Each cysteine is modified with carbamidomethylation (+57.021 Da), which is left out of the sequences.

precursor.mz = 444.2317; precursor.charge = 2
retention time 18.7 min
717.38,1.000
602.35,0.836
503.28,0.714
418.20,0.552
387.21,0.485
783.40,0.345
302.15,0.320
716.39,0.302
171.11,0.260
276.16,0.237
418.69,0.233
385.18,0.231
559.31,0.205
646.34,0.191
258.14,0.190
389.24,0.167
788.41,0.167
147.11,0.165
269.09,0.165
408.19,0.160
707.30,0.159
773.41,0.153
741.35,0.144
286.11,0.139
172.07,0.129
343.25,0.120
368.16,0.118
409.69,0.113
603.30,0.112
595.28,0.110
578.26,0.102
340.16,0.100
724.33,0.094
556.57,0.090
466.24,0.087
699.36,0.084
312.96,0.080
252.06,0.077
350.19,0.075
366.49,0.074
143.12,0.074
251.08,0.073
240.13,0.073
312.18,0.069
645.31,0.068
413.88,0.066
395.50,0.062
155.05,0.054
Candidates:
1. NGNVNIEK: very strong
Modified residues: none; Chemical formula: C36H62N12O14; Monoisotopic mass: 886.4508 Da; Precursor error: -2.2 ppm; Explained intensity: 48%; Source protein: Serine-repeat antigen protein 6 (SERA6, Q9TY96); Protein positions: 326-333; Peptide ends: one end was not made by the enzyme; Order not shown by the fragments: none
Fragment ions: 602.35 -> y5 | 503.28 -> y4 | 387.21 -> y7^2 | 716.39 -> y6 | 276.16 -> y2 | 385.18 -> b4 | 258.14 -> y2-H2O | 389.24 -> y3 | 147.11 -> y1 | 269.09 -> b3-NH3 | 773.41 -> y7 | 741.35 -> b7 | 286.11 -> b3 | 172.07 -> b2 | 368.16 -> b4-NH3 | 595.28 -> b6-NH3 | 724.33 -> b7-NH3 | 699.36 -> y6-NH3 | 350.19 -> y6-NH3^2 | 155.05 -> b2-NH3

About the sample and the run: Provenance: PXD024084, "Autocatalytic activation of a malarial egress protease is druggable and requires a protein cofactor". The sample was obtained from Plasmodium falciparum 3D7. Sample details: material: schizonts (in human erythrocytes); extract: anti-HA immunoprecipitate, SDS-PAGE gel band; fraction: gel band A. Digestion protease: trypsin. How were the spectra acquired? On Orbitrap Fusion Lumos, using CID.